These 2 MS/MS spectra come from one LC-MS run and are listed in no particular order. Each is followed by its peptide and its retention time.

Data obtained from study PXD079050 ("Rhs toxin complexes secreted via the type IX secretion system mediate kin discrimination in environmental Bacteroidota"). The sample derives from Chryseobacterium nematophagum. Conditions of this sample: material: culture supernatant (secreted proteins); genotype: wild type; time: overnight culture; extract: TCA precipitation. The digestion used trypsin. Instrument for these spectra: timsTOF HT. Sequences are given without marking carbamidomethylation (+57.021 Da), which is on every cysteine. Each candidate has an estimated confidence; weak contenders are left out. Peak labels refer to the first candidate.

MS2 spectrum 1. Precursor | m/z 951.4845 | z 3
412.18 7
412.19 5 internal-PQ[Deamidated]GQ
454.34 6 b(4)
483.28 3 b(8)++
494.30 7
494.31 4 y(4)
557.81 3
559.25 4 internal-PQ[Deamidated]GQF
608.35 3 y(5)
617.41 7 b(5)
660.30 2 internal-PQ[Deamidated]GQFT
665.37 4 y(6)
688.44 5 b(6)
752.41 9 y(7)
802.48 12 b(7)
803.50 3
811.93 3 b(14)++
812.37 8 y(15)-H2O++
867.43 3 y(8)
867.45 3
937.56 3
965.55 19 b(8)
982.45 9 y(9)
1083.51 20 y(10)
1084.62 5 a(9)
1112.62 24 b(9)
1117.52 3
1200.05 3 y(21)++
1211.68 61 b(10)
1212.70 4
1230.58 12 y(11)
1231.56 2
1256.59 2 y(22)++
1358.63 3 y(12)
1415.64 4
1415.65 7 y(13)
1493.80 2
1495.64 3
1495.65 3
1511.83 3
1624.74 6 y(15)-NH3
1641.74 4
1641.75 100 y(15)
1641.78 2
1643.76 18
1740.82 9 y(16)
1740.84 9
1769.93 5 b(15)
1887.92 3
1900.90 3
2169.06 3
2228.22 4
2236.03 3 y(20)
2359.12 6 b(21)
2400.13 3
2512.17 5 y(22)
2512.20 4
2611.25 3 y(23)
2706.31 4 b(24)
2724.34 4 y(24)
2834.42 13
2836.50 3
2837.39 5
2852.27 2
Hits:
  KLVIYANYFVPQ[Deamidated]GQFTDDSGNPHIK [0.95]
Elution time: 44.8 minutes

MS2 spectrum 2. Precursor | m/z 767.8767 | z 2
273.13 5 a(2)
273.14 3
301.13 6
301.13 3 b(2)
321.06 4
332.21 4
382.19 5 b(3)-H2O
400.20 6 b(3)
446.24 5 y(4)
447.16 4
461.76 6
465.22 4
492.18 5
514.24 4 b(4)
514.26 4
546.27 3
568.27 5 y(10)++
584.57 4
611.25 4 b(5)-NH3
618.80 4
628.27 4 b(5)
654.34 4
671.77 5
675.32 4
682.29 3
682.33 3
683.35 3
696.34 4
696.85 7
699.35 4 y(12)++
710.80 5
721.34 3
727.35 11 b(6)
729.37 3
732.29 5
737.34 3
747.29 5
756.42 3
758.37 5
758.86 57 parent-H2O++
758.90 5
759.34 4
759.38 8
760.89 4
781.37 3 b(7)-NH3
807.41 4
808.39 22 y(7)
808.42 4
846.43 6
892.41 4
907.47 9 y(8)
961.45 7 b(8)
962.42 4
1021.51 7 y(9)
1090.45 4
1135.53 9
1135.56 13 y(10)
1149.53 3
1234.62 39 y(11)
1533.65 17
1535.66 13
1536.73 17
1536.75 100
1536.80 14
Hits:
  HYVNNVAYQN[Deamidated]GVR [0.90]
Elution time: 22.8 minutes